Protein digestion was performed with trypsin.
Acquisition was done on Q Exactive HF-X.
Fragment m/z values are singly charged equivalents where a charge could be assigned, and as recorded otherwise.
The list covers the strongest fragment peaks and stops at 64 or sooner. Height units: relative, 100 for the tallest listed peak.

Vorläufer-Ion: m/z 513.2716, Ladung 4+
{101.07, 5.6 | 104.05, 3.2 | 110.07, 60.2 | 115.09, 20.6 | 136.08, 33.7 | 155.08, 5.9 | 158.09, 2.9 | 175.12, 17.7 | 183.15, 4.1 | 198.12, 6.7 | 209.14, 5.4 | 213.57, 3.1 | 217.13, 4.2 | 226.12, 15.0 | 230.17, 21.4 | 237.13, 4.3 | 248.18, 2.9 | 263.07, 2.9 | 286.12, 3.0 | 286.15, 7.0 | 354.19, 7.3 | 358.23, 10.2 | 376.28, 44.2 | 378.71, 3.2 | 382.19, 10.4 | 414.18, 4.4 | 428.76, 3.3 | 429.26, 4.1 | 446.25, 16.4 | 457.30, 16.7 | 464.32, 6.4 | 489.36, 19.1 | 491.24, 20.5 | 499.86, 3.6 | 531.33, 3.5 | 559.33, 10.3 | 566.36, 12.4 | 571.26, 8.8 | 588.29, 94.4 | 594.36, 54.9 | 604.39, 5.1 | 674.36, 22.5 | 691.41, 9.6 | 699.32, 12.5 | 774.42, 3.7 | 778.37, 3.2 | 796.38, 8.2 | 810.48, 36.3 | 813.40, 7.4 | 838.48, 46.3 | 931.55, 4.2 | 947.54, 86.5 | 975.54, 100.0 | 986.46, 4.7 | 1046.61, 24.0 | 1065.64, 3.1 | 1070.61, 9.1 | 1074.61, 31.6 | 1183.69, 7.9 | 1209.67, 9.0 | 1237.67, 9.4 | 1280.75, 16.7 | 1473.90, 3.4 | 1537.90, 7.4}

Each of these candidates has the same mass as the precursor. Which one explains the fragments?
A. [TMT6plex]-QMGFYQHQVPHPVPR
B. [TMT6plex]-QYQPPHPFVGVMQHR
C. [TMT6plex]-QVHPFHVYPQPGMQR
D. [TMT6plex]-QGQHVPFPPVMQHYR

Selected: C, [TMT6plex]-QVHPFHVYPQPGMQR. The number of matched b and y ions is 2 for A, 2 for B, 12 for C and 2 for D.

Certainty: 99%
Explained peaks:
- 975.54: b6
- 588.29: y5
- 947.54: a6
- 110.07: H immonium
- 594.36: b3
- 838.48: b5
- 810.48: a5
- 136.08: Y immonium
- 1074.61: b7
- 1046.61: a7
- 230.17: cleaved tag
- 491.24: y4
- 175.12: y1
- 457.30: b2
- 226.12: int(PQ)
- 699.32: y6-NH3
- 566.36: a3
- 382.19: int(HPF)
- 358.23: b1
- 691.41: b4
- 1237.67: b8
- 1209.67: a8
- 571.26: y5-NH3
- 796.38: y7-NH3
- 813.40: y7
- 286.15: y2-NH3
- 198.12: int(PQ-CO)
- 155.08: int(PG)
- 101.07: Q immonium
- 209.14: int(VH-CO)
- 414.18: int(QPGM)
- 237.13: int(VH)
- 104.05: M immonium
- 286.12: int(PGM)
- 158.09: y1-NH3